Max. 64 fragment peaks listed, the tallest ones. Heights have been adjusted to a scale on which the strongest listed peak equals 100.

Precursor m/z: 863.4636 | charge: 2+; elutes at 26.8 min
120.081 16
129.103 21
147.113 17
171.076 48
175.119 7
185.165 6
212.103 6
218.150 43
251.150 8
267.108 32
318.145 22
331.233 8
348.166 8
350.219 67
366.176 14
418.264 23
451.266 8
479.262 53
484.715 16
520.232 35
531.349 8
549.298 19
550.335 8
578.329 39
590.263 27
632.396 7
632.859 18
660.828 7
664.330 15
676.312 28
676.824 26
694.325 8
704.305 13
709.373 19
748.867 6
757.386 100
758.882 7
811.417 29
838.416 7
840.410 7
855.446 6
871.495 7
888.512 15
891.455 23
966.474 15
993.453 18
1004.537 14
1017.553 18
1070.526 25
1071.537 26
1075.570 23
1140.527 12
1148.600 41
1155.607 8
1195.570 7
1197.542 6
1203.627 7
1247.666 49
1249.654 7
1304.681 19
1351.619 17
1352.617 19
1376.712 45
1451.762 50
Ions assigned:
ion	m/z
y13^2+	757.39
b3	350.22
b4	479.26
y11	1247.67
y12	1376.71
y2	218.15
y10	1148.60
b5	578.33
internal HE	267.11
y4	418.26
y1-H2O	129.10
b6	709.37
y9	1017.55
y1	147.11
b8	966.47
y8	888.51
internal HEV	366.18
a4	451.27
y3	331.23
a5	550.34
internal LH	251.15
internal HEV-H2O	348.17
y5	531.35
b10	1195.57
y6	632.40
b7	838.42
y8-NH3	871.50
y13-NH3^2+	748.87
a2	185.17
Hits: {"VLHEVMEQQTLSIAK": 0.99}
Mods: none
Formula: C75H128N20O24S
Calculated monoisotopic mass: 1724.9131 Da
Precursor mass error: -0.3 ppm
Intensity explained: 52%
Cleavages seen: 13 of 14
Species: Homo sapiens
Order not shown by the fragments: V1-L2
Likely co-fragmented peptide: FGGNPGGFGNQGGFGNSR, charge 2, m/z 863.89; its peaks: y1 175.12, y7 694.33, y10 993.45, y12 1197.54, y14 1351.62

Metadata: Species of origin: Homo sapiens. Recorded for this sample: run type: fraction series; strain: Hep3B; material: cells; health: hepatocellular carcinoma; method: Q Exactive, data-dependent LC-MS/MS; fraction: fraction 10. Ion dissociation was performed by HCD.